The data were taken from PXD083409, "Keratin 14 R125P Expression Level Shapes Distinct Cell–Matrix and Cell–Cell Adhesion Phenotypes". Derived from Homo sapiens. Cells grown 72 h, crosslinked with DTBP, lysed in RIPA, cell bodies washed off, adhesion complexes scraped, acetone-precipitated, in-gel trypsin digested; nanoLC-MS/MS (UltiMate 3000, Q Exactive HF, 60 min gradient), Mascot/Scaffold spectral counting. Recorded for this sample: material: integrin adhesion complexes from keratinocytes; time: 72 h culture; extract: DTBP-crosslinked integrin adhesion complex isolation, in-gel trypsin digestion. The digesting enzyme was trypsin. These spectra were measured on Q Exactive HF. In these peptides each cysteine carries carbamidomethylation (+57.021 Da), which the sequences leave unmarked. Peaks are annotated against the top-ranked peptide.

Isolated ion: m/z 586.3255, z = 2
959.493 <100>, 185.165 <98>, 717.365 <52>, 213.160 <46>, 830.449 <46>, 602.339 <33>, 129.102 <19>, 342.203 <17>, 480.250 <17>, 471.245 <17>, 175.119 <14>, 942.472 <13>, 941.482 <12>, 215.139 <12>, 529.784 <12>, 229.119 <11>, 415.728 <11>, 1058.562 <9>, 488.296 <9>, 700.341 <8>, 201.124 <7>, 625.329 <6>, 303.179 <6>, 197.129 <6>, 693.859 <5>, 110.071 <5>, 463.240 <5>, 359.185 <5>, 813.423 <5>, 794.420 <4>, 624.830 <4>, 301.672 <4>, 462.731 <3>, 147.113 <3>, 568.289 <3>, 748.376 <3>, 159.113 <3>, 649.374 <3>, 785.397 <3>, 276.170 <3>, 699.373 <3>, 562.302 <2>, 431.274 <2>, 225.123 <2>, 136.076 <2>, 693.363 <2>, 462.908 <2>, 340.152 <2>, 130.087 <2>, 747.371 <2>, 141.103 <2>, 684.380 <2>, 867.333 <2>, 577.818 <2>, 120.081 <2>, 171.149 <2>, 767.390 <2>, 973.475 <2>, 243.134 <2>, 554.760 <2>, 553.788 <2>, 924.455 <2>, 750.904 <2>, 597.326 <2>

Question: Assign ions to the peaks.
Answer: 175.119 y1+, 185.165 a2+, 201.124 internal VE-CO, 213.160 b2+, 215.139 internal EI-CO, 225.123 internal EI-H2O, 229.119 internal VE, 243.134 internal EI, 301.672 y5++, 303.179 y2+, 342.203 b3+, 359.185 y6++, 415.728 y7++, 431.274 y3+, 471.245 y8-H2O++, 480.250 y8++, 488.296 y4+, 529.784 y9++, 577.818 p-NH3++, 602.339 y5+, 700.341 y6-NH3+, 717.365 y6+, 813.423 y7-NH3+, 830.449 y7+, 941.482 y8-H2O+, 942.472 y8-NH3+, 959.493 y8+, 1058.562 y9+

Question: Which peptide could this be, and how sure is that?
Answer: {"LVEIDNGKQR": "confident, 99%"}

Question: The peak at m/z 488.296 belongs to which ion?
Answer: You are looking at y4+ at m/z 488.296, which corresponds to the last 4 residues (GKQR), charge 1+.

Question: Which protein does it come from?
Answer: Prelamin-A/C (LMNA, P02545), residues 226 to 235.

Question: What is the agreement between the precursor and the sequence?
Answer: Against the calculated m/z of 586.3251, the error is +0.6 ppm.